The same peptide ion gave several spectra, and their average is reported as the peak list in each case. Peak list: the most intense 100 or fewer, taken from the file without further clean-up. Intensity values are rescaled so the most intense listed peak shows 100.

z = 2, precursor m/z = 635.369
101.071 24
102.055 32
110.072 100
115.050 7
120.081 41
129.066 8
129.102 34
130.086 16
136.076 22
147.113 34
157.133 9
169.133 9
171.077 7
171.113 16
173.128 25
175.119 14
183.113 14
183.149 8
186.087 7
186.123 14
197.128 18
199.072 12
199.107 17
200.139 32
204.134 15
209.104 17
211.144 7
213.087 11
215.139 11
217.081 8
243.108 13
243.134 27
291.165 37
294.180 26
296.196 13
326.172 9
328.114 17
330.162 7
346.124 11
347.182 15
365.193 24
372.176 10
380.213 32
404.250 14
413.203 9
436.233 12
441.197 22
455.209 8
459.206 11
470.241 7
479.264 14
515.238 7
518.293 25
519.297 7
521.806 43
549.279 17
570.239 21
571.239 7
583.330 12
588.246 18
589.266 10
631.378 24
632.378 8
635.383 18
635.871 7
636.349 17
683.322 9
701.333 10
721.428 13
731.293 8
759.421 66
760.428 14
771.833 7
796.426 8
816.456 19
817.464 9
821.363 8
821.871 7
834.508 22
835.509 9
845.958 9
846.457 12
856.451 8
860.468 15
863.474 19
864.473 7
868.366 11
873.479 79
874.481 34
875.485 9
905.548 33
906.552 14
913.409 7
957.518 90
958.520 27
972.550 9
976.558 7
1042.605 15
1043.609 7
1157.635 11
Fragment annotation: 147.11 y1 +K; 294.18 y2 +F; 721.43 y6; 834.51 y7 +L; 905.55 y8 +A; 1042.61 y9 +H; 521.81 y9²⁺; 365.19 b3 +NLH; 436.23 b4 +A; 863.47 b8; 976.56 b9 +I; 129.10 y1-H2O; 130.09 y1-NH3; 347.18 b3-H2O; 200.14 a2; 110.07 H immonium; 120.08 F immonium; 835.51 y7+i; 864.47 b8+i; 906.55 y8+i; 1043.61 y9+i
Call: NLHALSLNIFK, very strong, 99%
Modified residues: none; Molecular formula: C59H96N16O15; Bonds covered: 7 of 10; Protein match: L-carnitine CoA-transferase (caiB, P31572); Order not shown by the fragments: N1-L2, S6-N8

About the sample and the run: The sample analysed here came from Escherichia coli. The experiment used HCD for fragmentation.